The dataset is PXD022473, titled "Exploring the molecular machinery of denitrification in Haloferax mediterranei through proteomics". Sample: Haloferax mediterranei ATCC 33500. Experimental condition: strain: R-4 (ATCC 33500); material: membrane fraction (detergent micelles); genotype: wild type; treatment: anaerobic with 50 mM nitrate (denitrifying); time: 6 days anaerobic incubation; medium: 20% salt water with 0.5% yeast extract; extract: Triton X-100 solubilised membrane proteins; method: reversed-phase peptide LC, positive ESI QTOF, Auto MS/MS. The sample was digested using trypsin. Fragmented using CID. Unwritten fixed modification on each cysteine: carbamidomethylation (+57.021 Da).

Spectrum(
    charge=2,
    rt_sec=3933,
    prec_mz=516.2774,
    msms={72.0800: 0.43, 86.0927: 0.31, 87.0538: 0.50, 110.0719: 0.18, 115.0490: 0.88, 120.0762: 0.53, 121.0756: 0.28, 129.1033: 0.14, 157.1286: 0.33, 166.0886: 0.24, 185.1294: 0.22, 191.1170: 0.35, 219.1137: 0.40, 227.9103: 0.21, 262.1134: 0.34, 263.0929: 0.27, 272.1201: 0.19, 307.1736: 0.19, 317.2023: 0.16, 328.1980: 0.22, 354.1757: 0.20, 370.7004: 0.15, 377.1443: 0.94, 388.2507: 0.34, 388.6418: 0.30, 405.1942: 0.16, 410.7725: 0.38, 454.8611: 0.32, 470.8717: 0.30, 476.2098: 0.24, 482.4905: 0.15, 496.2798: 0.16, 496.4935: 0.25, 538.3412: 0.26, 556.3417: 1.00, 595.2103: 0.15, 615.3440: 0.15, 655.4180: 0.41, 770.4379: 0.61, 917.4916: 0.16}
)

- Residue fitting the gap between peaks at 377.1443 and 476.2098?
  They sit 99.0655 apart, and that matches valine (V) (residue mass 99.0684).

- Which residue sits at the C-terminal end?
  Lysine, symbol K.

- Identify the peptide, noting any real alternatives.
  1. [+43.0058]-AFDVPAIQK	85%

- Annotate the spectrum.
  388.2507 y3 | 556.3417 y5 | 655.4180 y6 | 770.4379 y7 | 917.4916 y8 | 115.0490 b1 | 262.1134 b2 | 377.1443 b3 | 476.2098 b4 | 87.0538 a1 | 72.0800 Imm-V | 86.0927 Imm-L/I

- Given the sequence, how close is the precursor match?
  With a calculated m/z of 516.2796, the error comes to -4.4 ppm.